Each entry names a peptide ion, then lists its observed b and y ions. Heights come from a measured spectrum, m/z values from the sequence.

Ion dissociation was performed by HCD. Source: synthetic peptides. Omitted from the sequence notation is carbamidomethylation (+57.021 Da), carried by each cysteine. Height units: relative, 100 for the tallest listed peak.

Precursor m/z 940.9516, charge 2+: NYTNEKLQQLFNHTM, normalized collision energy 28
- 278.114 / 78% b2
- 379.161 / 25% b3
- 388.165 / 66% y3
- 502.208 / 46% y4
- 622.247 / 40% b5
- 649.276 / 61% y5
- 694.853 / 22% y11^2
- 751.875 / 38% y12^2
- 762.360 / 37% y6
- 802.398 / 83% y13^2
- 815.902 / 87% b13^2
- 863.426 / 37% b7
- 866.426 / 100% b14^2
- 883.930 / 42% y14^2
- 890.419 / 31% y7
- 991.484 / 45% b8
- 1018.477 / 34% y8
- 1131.562 / 59% y9
- 1232.627 / 41% b10
- 1259.656 / 39% y10
- 1502.742 / 41% y12
- 1603.790 / 27% y13

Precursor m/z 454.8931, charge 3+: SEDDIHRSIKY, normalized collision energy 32
- 182.081 / 100% y1
- 217.082 / 65% b2
- 310.176 / 86% y2
- 332.109 / 9% b3
- 333.700 / 4% y5^2
- 402.230 / 51% y6^2
- 427.194 / 11% b7^2
- 447.136 / 8% b4
- 458.772 / 36% y7^2
- 510.292 / 5% y4
- 516.285 / 27% y8^2
- 573.799 / 100% y9^2
- 591.299 / 7% b10^2
- 638.320 / 30% y10^2
- 666.393 / 43% y5
- 803.452 / 59% y6
- 853.380 / 9% b7
- 916.536 / 8% y7

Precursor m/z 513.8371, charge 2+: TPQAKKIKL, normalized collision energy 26
- 199.108 / 10% b2
- 260.197 / 16% y2
- 373.281 / 5% y3
- 398.203 / 6% b4
- 414.787 / 28% y7^2
- 448.290 / 100% b8^2
- 463.313 / 57% y8^2
- 501.376 / 5% y4
- 526.298 / 5% b5
- 629.471 / 8% y5
- 654.393 / 8% b6
- 700.508 / 15% y6
- 767.477 / 19% b7
- 828.567 / 14% y7
- 895.572 / 1% b8
- 925.619 / 3% y8

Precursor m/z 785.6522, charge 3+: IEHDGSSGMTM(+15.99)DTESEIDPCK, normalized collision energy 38
- 147.113 / 20% y1
- 243.134 / 4% b2
- 307.143 / 24% y2
- 380.193 / 14% b3
- 404.196 / 100% y3
- 495.220 / 9% b4
- 519.223 / 12% y4
- 632.307 / 7% y5
- 639.273 / 6% b6
- 783.327 / 11% b8
- 848.382 / 11% y7
- 914.367 / 12% b9
- 977.424 / 5% y8
- 1193.499 / 6% y10

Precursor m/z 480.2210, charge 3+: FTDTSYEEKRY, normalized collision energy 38
- 182.081 / 2% y1
- 249.123 / 10% b2
- 338.182 / 23% y2
- 362.685 / 8% y5^2
- 364.150 / 1% b3
- 444.217 / 27% y6^2
- 466.277 / 62% y3
- 487.733 / 34% y7^2
- 538.256 / 25% y8^2
- 595.320 / 57% y4
- 595.770 / 14% y9^2
- 646.294 / 8% y10^2
- 724.362 / 100% y5
- 887.426 / 64% y6
- 974.458 / 69% y7
- 1075.505 / 24% y8
- 1190.532 / 5% y9

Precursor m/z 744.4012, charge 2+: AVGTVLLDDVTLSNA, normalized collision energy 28
- 171.113 / 55% b2
- 204.098 / 100% y2
- 291.130 / 100% y3
- 329.182 / 80% b4
- 505.262 / 36% y5
- 541.334 / 58% b6
- 884.472 / 38% b9
- 983.541 / 55% b10
- 1084.589 / 48% b11

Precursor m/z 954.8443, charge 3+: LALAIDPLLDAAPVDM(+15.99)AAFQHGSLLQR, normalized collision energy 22
- 175.119 / 1% y1
- 185.128 / 9% b2
- 298.213 / 23% b3
- 303.178 / 1% y2
- 369.250 / 56% b4
- 416.262 / 1% y3
- 482.334 / 32% b5
- 543.296 / 1% y9^2
- 597.361 / 42% b6
- 673.399 / 2% y6
- 687.851 / 1% y12^2
- 694.413 / 2% b7
- 745.364 / 1% y13^2
- 794.899 / 1% y14^2
- 807.497 / 6% b8
- 810.458 / 2% y7
- 843.425 / 16% y15^2
- 878.944 / 10% y16^2
- 914.462 / 12% y17^2
- 920.582 / 5% b9
- 938.517 / 1% y8
- 971.976 / 25% y18^2
- 1028.518 / 10% y19^2
- 1035.609 / 2% b10
- 1085.060 / 5% y20^2
- 1085.585 / 5% y9
- 1095.567 / 1% b21^2
- 1106.646 / 2% b11
- 1133.586 / 100% y21^2
- 1156.622 / 1% y10
- 1177.683 / 2% b12
- 1191.099 / 79% y22^2
- 1247.642 / 31% y23^2
- 1283.160 / 11% y24^2
- 1339.702 / 2% y25^2
- 1374.695 / 1% y12
- 1685.843 / 1% y15

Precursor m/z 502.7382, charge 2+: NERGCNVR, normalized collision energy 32
- 175.119 / 89% y1
- 244.093 / 20% b2
- 274.187 / 8% y2
- 366.148 / 13% b6^2
- 381.195 / 78% y6^2
- 388.230 / 11% y3
- 400.194 / 17% b3
- 445.717 / 9% y7^2
- 548.261 / 14% y4
- 605.282 / 100% y5
- 617.246 / 7% b5
- 731.289 / 54% b6
- 830.357 / 59% b7

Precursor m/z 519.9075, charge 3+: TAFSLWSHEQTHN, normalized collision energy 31
- 133.061 / 7% y1
- 173.092 / 85% b2
- 270.120 / 24% y2
- 320.160 / 5% b3
- 371.167 / 12% y3
- 383.167 / 18% y6^2
- 426.683 / 16% y7^2
- 499.226 / 9% y4
- 519.723 / 53% y8^2
- 576.265 / 39% y9^2
- 619.781 / 90% y10^2
- 628.269 / 23% y5
- 693.315 / 100% y11^2
- 728.834 / 17% y12^2
- 765.327 / 25% y6
- 852.359 / 62% y7
- 1038.439 / 22% y8
- 1151.523 / 5% y9
- 1238.555 / 7% y10

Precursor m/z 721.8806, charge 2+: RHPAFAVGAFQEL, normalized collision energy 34
- 132.102 / 30% y1
- 261.145 / 2% y2
- 294.167 / 31% b2
- 340.685 / 32% b6^2
- 389.203 / 7% y3
- 390.219 / 17% b7^2
- 418.730 / 93% b8^2
- 454.248 / 42% b9^2
- 462.257 / 16% b4
- 527.783 / 9% b10^2
- 591.812 / 6% b11^2
- 609.326 / 25% b5
- 656.333 / 7% b12^2
- 664.330 / 4% y6
- 680.363 / 48% b6
- 779.431 / 40% b7
- 836.453 / 44% b8
- 907.490 / 100% b9
- 1054.558 / 51% b10
- 1182.617 / 22% b11
- 1311.659 / 4% b12

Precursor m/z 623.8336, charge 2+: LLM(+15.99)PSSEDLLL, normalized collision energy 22
- 132.102 / 21% y1
- 245.186 / 32% y2
- 374.211 / 9% b3
- 558.296 / 19% b5
- 873.456 / 10% y8
- 889.397 / 39% b8
- 1002.481 / 100% b9
- 1115.565 / 17% b10

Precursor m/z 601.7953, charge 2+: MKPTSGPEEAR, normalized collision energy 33
- 175.119 / 3% y1
- 246.156 / 2% y2
- 260.143 / 15% b2
- 301.151 / 1% y5^2
- 329.661 / 1% y6^2
- 375.199 / 2% y3
- 423.701 / 1% y8^2
- 472.228 / 65% y9^2
- 536.275 / 9% y10^2
- 601.294 / 14% y5
- 602.297 / 19% b6
- 658.315 / 8% y6
- 745.348 / 20% y7
- 828.392 / 2% b8
- 846.395 / 14% y8
- 943.448 / 100% y9
- 1028.472 / 1% b10

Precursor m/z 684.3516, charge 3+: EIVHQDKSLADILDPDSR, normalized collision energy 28
- 175.119 / 3% y1
- 237.619 / 4% y4^2
- 243.134 / 16% b2
- 262.151 / 62% y2
- 342.202 / 4% b3
- 408.217 / 2% y7^2
- 469.241 / 3% b8^2
- 474.231 / 100% y4
- 479.261 / 7% b4
- 525.783 / 6% b9^2
- 561.301 / 11% b10^2
- 589.258 / 47% y5
- 601.307 / 4% y11^2
- 607.320 / 5% b5
- 618.815 / 50% b11^2
- 665.354 / 1% y12^2
- 675.357 / 32% b12^2
- 702.342 / 69% y6
- 722.347 / 6% b6
- 722.868 / 7% y13^2
- 731.899 / 9% b13^2
- 786.897 / 6% y14^2
- 789.412 / 27% b14^2
- 815.426 / 23% y7
- 850.442 / 6% b7
- 855.426 / 16% y15^2
- 895.452 / 9% b16^2
- 904.961 / 7% y16^2
- 930.453 / 28% y8
- 937.474 / 3% b8
- 1001.490 / 21% y9
- 1050.558 / 4% b9
- 1114.574 / 3% y10
- 1121.595 / 3% b10
- 1201.606 / 1% y11
- 1236.622 / 5% b11